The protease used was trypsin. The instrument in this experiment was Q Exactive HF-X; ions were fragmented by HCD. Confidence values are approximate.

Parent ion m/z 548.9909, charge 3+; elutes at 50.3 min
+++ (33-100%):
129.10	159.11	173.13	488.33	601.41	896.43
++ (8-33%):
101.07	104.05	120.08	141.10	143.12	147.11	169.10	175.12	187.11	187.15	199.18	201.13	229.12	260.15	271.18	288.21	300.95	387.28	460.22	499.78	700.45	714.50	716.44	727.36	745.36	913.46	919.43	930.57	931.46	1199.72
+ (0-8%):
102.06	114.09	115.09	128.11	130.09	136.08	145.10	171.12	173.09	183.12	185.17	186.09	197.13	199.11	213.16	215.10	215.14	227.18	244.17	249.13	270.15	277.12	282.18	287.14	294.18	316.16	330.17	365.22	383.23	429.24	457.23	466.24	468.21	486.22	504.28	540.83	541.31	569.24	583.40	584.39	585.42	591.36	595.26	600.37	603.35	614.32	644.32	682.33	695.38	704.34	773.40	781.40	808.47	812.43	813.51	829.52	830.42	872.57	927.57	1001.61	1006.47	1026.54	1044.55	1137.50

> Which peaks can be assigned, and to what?
175.12: y1, 288.21: y2, 387.28: y3, 488.33: y4, 601.41: y5, 714.50: y6, 872.57: y8, 1001.61: y9, 1199.72: y11, 600.37: y11++, 187.11: b2, 773.40: b7, 830.42: b8, 931.46: b9, 466.24: b9++, 1044.55: b10, 271.18: y2-NH3, 583.40: y5-H2O, 591.36: y11-H2O++, 169.10: b2-H2O, 913.46: b9-H2O, 457.23: b9-H2O++, 1026.54: b10-H2O, 159.11: a2, 171.12: internal-PT-CO, 173.13: internal-TV-CO, 183.12: internal-TV-H2O, 185.17: internal-VI-CO, 187.15: internal-TI-CO, 197.13: internal-TI-H2O, 199.11: internal-PT, 199.18: internal-IL-CO, 201.13: internal-TV, 213.16: internal-VI, 215.14: internal-TI, 227.18: internal-IL, 260.15: internal-MK, 486.22: internal-PTEGT, 102.06: Imm-E, 104.05: Imm-M

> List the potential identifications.
1) SVMKPTEGTILTVIR, 99%